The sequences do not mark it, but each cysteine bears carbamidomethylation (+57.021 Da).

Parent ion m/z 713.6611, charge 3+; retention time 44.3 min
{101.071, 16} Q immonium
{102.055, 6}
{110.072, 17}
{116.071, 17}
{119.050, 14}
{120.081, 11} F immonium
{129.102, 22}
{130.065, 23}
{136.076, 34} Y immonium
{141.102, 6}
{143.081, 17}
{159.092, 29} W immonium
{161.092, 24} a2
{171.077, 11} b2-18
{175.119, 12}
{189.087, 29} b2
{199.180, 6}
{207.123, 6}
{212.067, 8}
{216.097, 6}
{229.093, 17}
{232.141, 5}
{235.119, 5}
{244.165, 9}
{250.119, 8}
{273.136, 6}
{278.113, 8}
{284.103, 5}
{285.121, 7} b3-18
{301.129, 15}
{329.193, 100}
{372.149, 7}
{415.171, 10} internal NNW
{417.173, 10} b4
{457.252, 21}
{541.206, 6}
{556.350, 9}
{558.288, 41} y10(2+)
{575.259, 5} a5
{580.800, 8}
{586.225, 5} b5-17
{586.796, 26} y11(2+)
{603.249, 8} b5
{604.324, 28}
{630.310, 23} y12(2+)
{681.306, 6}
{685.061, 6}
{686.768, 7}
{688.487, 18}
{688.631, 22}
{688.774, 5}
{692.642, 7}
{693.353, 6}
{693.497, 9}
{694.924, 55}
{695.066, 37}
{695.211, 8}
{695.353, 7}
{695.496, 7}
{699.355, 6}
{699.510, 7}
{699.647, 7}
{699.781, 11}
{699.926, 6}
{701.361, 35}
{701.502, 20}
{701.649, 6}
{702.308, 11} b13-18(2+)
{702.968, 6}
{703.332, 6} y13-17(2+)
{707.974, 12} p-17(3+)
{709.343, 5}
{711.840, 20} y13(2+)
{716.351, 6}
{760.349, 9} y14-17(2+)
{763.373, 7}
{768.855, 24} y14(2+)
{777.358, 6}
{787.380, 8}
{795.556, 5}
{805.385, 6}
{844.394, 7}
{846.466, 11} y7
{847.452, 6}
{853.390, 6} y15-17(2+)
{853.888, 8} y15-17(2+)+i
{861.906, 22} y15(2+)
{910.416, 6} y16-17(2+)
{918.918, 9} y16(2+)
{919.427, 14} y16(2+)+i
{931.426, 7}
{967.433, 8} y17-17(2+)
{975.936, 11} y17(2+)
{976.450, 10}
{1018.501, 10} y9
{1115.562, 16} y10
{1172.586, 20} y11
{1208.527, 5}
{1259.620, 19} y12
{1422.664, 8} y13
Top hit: STNNWNYSGPGDKFQPGRN
Estimated confidence: 0.99
Next best: none found
Cleavages seen: 10 of 18; Neutral mass: 2137.961 Da; Order not fixed by the main ion series: S1-T2, G11-D12, K13-N19

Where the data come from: Organism(s): Homo sapiens. Fragmentation was carried out by HCD.